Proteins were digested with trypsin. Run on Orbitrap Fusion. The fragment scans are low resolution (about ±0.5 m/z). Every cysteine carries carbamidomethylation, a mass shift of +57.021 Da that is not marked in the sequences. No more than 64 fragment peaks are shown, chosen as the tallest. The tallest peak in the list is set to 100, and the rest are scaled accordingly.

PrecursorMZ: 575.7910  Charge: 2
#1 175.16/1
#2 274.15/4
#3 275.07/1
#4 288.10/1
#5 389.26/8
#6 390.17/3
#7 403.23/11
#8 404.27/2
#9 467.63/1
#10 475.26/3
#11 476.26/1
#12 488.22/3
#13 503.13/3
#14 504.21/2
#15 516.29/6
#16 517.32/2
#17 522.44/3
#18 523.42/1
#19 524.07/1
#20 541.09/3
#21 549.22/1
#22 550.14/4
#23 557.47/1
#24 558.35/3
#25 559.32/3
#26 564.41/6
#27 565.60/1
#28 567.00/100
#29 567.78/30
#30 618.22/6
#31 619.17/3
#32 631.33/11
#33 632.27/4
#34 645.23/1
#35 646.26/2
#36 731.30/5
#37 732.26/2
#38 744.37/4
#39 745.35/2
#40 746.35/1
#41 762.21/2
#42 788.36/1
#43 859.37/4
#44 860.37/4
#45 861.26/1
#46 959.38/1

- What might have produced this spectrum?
  QYDLDIEVR [99%]

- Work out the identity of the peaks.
  389.26 (b3-H2O); 403.23 (y3); 404.27 (y3 isotope); 503.13 (b4-NH3); 516.29 (y4); 517.32 (y4 isotope); 567.00 (prec-H2O^2); 618.22 (b5-NH3); 619.17 (b5-NH3 isotope); 631.33 (y5); 632.27 (y5 isotope); 731.30 (b6-NH3); 732.26 (b6-NH3 isotope); 744.37 (y6); 745.35 (y6 isotope); 860.37 (b7-NH3); 861.26 (b7-NH3 isotope)

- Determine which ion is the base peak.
  The peak at m/z 567.00 is prec-H2O^2: the whole peptide after loss of water.

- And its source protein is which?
  Lipoprotein (B2M23_14800, A0AAC9QVY1), residues 86 to 94 (other genes whose proteins hold it: 1).

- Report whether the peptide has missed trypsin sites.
  Count: 0.